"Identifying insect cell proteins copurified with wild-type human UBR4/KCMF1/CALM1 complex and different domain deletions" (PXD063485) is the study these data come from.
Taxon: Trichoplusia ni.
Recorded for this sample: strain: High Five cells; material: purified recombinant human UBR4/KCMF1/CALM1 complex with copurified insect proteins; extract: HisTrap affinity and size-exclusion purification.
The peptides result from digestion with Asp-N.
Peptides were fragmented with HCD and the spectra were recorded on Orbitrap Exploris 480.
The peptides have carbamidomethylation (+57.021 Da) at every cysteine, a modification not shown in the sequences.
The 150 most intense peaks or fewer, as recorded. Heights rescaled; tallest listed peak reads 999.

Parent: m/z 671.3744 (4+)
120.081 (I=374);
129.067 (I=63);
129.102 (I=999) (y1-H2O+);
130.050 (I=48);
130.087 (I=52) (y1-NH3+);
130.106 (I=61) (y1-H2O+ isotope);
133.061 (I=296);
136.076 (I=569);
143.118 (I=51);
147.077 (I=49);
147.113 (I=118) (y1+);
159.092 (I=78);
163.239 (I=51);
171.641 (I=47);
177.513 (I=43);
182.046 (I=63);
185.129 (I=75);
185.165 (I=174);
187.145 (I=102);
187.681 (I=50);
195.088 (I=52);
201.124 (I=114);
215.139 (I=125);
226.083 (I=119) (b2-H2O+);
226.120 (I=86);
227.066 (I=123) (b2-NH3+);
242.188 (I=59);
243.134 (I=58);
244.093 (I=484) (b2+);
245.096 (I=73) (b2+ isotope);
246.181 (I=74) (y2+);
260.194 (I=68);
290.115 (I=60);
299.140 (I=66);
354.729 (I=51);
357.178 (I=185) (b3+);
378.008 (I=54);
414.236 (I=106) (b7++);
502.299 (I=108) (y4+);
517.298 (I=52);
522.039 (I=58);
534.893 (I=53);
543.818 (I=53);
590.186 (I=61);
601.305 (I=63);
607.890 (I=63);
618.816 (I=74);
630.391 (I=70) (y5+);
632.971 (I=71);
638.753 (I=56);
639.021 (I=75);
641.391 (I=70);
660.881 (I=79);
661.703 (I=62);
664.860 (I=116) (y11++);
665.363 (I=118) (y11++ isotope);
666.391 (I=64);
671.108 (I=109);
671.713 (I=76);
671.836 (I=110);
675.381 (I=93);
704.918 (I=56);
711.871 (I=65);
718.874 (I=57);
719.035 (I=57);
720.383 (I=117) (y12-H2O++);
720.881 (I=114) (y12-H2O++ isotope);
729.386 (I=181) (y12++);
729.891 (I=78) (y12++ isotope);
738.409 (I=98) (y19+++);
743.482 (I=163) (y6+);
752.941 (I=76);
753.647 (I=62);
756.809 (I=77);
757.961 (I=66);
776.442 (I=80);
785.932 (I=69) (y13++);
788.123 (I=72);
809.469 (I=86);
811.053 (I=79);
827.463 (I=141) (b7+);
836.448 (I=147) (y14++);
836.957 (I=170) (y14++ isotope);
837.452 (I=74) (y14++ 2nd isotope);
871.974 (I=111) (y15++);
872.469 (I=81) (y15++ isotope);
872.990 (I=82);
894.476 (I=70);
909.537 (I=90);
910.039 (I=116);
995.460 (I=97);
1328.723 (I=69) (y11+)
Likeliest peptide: DQLLKTQLATLENENEVLKQQVK (99%)
Modifications: none
Precursor error: +3.2 ppm
Intensity explained: 44%
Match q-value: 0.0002
Protein: RB1-inducible coiled-coil protein 1 isoform X1 (LOC113501058, A0A7E5WB03)
Taxon: Trichoplusia ni
Order taken from the database: D1-Q2, K5-Q7, N13-V17